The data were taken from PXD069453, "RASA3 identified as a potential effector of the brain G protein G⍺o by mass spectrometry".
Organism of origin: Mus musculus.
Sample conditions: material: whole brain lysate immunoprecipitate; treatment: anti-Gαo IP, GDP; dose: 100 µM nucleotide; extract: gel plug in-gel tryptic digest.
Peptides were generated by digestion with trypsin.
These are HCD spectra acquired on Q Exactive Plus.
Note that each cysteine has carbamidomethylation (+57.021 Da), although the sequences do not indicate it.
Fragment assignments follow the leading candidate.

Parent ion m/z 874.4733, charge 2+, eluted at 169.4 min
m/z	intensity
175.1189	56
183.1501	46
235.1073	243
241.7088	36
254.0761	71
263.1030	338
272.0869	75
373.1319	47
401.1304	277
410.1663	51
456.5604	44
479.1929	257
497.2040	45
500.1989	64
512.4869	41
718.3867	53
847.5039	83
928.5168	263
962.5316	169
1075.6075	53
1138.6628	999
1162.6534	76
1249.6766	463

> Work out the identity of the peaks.
175.1189 -> y1+; 235.1073 -> a2+; 263.1030 -> b2+; 410.1663 -> b3+; 479.1929 -> b4-H2O+; 497.2040 -> b4+; 718.3867 -> y6+; 928.5168 -> y8+; 1138.6628 -> y10+

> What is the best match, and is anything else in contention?
DFFSLPLPLAPEFVR
Confidence: 99%

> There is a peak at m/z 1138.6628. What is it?
The ion at m/z 1138.6628 is y10+, corresponding to the last 10 residues (PLPLAPEFVR), charge 1+.

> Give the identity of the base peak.
m/z 1138.6628 is labelled y10+, which refers to the last 10 residues (PLPLAPEFVR), charge 1+.